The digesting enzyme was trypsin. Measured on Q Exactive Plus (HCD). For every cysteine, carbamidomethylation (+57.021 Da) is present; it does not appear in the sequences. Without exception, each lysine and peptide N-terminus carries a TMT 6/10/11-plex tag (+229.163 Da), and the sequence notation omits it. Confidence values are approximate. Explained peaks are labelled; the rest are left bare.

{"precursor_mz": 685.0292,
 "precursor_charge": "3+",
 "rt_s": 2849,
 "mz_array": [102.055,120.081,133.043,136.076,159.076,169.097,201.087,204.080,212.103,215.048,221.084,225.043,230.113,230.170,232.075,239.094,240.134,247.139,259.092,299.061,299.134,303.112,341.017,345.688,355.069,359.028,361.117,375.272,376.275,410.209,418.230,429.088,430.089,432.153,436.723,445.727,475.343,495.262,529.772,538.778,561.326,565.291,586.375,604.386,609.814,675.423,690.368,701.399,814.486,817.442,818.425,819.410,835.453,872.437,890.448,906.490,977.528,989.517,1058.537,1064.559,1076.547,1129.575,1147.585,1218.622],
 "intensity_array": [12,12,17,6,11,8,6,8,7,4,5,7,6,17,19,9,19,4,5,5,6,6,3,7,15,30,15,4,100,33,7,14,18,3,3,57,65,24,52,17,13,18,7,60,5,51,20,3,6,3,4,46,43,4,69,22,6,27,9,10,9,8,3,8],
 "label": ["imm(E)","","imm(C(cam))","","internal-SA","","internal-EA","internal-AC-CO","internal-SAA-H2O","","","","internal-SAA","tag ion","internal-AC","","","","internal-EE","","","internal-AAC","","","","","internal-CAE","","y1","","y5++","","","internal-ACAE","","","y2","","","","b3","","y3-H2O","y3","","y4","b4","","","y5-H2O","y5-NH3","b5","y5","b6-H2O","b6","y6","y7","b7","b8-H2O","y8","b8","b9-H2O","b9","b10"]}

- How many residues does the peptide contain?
  15 amino acid residues.

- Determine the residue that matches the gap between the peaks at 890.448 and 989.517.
  It works out to 99.069, which fits valine (V) (residue mass 99.068).

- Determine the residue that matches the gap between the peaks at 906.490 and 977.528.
  Measured gap 71.038 versus residue mass 71.037: a match to alanine (A).

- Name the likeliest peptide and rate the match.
  MSIEEAVSAACAEVK (0.99)

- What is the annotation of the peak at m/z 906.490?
  Ion y6 is the peak at m/z 906.490: the last 6 residues (ACAEVK), charge 1+.

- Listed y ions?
  y1, y2, y3, y4, y5, y6, y7 and y8.